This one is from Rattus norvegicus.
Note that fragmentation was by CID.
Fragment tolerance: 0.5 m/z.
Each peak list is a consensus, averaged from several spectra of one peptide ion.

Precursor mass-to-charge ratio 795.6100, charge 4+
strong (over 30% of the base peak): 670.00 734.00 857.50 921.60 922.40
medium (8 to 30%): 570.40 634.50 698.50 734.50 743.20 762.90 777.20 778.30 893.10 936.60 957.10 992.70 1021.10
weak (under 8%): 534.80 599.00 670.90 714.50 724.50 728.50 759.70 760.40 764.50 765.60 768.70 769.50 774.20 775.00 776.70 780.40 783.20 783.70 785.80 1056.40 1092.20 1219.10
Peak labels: 743.20 [y7] | 857.50 [y16(2+)] | 893.10 [y17(2+)] | 921.60 [y18(2+)] | 957.10 [y19(2+)] | 992.70 [y20(2+)] | 1021.10 [y21(2+)] | 1056.40 [y22(2+)] | 1092.20 [y23(2+)] | 728.50 [y23(3+)] | 534.80 [b9(2+)] | 570.40 [b10(2+)] | 599.00 [b11(2+)] | 634.50 [b12(2+)] | 670.00 [b13(2+)] | 698.50 [b14(2+)] | 734.00 [b15(2+)] | 1219.10 [b24(2+)] | 936.60 [b28(3+)]
Suggested sequence: RPEDEC(+57.02)PIAAGAAGAPASRGDEEEPDSAPEK
Certainty: probable, 90%
Mods: carbamidomethylation on C6 | Elemental formula: C129H203N39O53S | Monoisotopic mass: 3178.4109 Da | Backbone bonds with an ion: 10 of 30